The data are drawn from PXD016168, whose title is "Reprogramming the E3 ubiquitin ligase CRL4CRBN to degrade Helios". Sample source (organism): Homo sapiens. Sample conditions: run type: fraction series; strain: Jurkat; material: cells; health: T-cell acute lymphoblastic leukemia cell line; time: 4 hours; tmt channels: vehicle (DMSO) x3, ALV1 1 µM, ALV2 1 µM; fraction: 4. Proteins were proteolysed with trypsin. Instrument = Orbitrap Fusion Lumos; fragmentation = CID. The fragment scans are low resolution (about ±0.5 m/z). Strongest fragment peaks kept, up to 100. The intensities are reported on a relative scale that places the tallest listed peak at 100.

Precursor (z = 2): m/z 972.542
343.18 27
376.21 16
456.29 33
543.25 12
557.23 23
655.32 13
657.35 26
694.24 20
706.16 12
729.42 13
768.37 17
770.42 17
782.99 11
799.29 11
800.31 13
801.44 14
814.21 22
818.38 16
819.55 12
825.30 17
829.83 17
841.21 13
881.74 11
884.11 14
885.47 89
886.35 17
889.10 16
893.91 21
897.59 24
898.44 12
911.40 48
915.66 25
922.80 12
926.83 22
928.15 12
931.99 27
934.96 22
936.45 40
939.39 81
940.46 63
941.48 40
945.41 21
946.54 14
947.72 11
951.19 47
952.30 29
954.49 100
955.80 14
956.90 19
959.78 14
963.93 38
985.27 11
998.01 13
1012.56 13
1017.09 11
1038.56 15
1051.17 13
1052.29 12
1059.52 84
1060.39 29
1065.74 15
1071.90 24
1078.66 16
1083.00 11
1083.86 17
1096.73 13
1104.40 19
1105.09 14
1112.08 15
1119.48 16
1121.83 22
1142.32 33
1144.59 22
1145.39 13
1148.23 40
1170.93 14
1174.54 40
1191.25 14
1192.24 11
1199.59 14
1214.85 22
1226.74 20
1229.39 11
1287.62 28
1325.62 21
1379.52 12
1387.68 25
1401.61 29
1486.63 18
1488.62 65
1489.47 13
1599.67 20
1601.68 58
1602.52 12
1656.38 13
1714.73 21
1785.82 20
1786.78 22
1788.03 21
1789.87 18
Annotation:
557.23: y5
800.31: y7 +NE
1059.52: y9 +C[Carbamidomethyl]V
1174.54: y10 +D
1287.62: y11 +L
1401.61: y12 +N
1488.62: y13 +S
1601.68: y14 +I
801.44: y14++
343.18: b1 +[TMT6plex]-I
456.29: b2 +I
543.25: b3 +S
657.35: b4 +N
770.42: b5 +L
885.47: b6 +D
1144.59: b8 +C[Carbamidomethyl]V
1387.68: b10 +NE
1486.63: b11 +V
963.93: p-H2O++
886.35: b6 isotope
1060.39: y9 isotope
1145.39: b8 isotope
1489.47: y13 isotope
1602.52: y14 isotope
Putative peptide: [TMT6plex]-IISNLDC[Carbamidomethyl]VNEVIGIR
Estimated confidence: 0.99
Competing matches: none close
Modifications: a TMT 6/10/11-plex tag on the N-terminus and carbamidomethylation on C7
Calculated mass: 1943.0713 Da
Bonds covered: 9 of 14
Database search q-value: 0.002
Peptide ends: one end was not made by the enzyme